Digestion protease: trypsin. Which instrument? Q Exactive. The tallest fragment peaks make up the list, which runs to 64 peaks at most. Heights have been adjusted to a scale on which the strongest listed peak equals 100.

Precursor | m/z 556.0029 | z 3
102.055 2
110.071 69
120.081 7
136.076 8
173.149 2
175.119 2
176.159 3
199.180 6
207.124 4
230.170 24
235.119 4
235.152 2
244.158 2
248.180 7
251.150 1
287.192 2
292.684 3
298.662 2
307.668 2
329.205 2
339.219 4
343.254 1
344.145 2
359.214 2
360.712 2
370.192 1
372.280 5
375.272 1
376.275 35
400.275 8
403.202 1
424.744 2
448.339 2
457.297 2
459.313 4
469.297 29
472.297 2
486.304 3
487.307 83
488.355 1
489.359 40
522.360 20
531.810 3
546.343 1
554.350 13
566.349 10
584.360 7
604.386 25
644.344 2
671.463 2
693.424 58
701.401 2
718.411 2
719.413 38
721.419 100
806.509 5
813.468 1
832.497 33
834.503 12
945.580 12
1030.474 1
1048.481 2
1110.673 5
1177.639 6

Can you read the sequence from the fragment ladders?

Precursor neutral mass is 1664.987 Da (m/z 556.0029, charge state 3+).

y-ion series, C-terminus onward, starting at 19.018 (water plus a proton):
y1 376.275: +357.257 = K(+229.16)
y2 489.359: +113.084 = L/I
y3 604.386: +115.027 = D
y4 719.413: +115.027 = D
y5 832.497: +113.084 = L/I
y6 945.580: +113.083 = L/I
Remaining mass between the last y ion and MH+: 720.41 = an open gap

b-ion ladder, read starting at the N-terminus, from a single proton (1.007):
b1 287.192: +286.185 = G with the terminal +229.16
b2 400.275: +113.083 = L/I
b3 487.307: +87.032 = S
b4 584.360: +97.053 = P
b5 721.419: +137.059 = H
b6 834.503: +113.084 = L/I
b(n) 1177.639: +343.136 = an open gap
Taking water and the last b ion from MH+ leaves 470.34 = tentatively K(+229.16) + L/I, order unknown

The peptide (tmt)-GLSPHLIDDIK(tmt) is the match, with a theoretical mass of 1664.987 Da. Telling L from I takes more than these masses.

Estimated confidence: high, 99%
Peak labels:
y1	376.28
y2	489.36
y3	604.39
y4	719.41
y5	832.50
y6	945.58
b1	287.19
b2	400.28
b3	487.31
b4	584.36
b5	721.42
b6	834.50
b8^2	531.81
b9	1177.64
y4-H2O	701.40
b3-H2O	469.30
b4-H2O	566.35
a2	372.28
a3	459.31
a5	693.42
a6	806.51
internal-PH-CO	207.12
internal-PH	235.12
internal-HL	251.15
internal-IDD	344.15
Imm-H	110.07
whole tag	230.17